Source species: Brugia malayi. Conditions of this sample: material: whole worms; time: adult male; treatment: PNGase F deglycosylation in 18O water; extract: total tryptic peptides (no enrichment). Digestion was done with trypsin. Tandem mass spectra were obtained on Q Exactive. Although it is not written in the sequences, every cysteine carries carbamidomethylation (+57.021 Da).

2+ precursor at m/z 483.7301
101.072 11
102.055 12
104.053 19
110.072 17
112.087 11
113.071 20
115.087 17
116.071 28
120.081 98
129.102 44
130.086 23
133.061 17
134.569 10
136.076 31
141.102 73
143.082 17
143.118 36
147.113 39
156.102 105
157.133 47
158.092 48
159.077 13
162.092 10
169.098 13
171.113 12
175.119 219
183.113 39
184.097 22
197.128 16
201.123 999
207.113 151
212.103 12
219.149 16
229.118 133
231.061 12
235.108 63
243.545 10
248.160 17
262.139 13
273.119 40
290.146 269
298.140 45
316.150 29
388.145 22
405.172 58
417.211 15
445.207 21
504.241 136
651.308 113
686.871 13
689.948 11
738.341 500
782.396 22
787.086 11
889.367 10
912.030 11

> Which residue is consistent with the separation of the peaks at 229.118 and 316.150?
With a residue mass of 87.032, serine (S) matches the gap of 87.032.

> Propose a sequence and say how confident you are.
DISFVDDR (99%)

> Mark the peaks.
* 112.087 = R-17 immonium
* 120.081 = F immonium
* 158.092 = y1-17
* 175.119 = y1
* 201.123 = a2
* 207.113 = SF-28 internal
* 229.118 = b2
* 231.061 = DD internal
* 235.108 = SF internal
* 273.119 = y2-17
* 290.146 = y2
* 298.140 = b3-18
* 316.150 = b3
* 388.145 = y3-17
* 405.172 = y3
* 417.211 = y7-18(2+)
* 445.207 = b4-18
* 504.241 = y4
* 651.308 = y5
* 738.341 = y6

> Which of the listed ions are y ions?
y1, y2, y3, y4, y5 and y6.

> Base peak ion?
The identity of the m/z 201.123 peak is a2: the first 2 residues (DI), charge 1+, minus CO.

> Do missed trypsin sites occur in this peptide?
Count: 0.

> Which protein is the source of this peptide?
non-specific serine/threonine protein kinase (bma-unc-22, A0A0K0JSP5), residues 4006 to 4013.